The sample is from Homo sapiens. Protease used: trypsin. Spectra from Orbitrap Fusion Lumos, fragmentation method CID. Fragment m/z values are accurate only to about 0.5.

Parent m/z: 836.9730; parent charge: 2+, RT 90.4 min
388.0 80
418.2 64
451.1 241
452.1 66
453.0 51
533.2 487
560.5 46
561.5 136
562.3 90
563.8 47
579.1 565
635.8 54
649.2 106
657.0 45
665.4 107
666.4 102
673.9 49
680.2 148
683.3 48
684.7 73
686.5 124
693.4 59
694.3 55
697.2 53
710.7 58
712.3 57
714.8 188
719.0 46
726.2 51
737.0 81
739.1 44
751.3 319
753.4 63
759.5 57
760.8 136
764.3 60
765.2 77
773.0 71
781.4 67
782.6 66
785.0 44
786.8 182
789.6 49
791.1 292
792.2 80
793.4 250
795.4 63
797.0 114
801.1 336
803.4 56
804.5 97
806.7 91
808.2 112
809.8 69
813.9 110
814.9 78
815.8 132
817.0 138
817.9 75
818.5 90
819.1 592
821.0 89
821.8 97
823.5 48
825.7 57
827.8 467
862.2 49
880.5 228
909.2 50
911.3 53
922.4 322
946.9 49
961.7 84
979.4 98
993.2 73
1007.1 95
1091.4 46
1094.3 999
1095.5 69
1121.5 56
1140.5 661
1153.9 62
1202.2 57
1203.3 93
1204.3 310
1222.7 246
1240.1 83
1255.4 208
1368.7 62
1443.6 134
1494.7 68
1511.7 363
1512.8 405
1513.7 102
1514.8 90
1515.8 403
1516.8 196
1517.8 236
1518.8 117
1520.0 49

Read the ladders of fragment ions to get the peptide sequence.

The precursor appears at m/z 836.9730 with charge 2+; its neutral mass is 1671.931 Da.

y ions, from the C-terminus, starting at water plus a proton (19.018):
y1 451.1: +432.1 = K(+304.21)
y2 579.1: +128.0 = Q
y4 751.3: +172.2 = a gap that may be A + T, or D + G (this step gives no order)
y5 880.5: +129.2 = E
y7 1140.5: +260.0 = a gap that may be E + M, or F + L/I, or L/I + M(+15.99), or P + Y (this step gives no order)
y8 1255.4: +114.9 = D
Remaining mass between the last y ion and MH+: 417.5 = L/I with the terminal +304.21

b series, N-terminal residue first, counted from a proton (1.007):
b1 418.2: +417.2 = L/I with the terminal +304.21
b2 533.2: +115.0 = D
b3 680.2: +147.0 = F
b4 793.4: +113.2 = L/I
b5 922.4: +129.0 = E
b6 979.4: +57.0 = G
b7 1094.3: +114.9 = D
b8 1222.7: +128.4 = Q
Gap from the last b ion to MH+ - H2O: 432.2 = K(+304.21)

The sequence assigned to this spectrum is (+304.21)-LDFLEGDQK(+304.21), and its computed mass is 1671.933 Da. Telling L from I takes more than these masses.

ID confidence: confident
Annotated peaks:
b1: 418.2
y1: 451.1
y1+i: 452.1
b2: 533.2
y2: 579.1
b3: 680.2
y4: 751.3
b4: 793.4
parent-H2O²⁺: 827.8
y5: 880.5
b5: 922.4
b6: 979.4
b7: 1094.3
b7+i: 1095.5
y7: 1140.5
b8: 1222.7
y8: 1255.4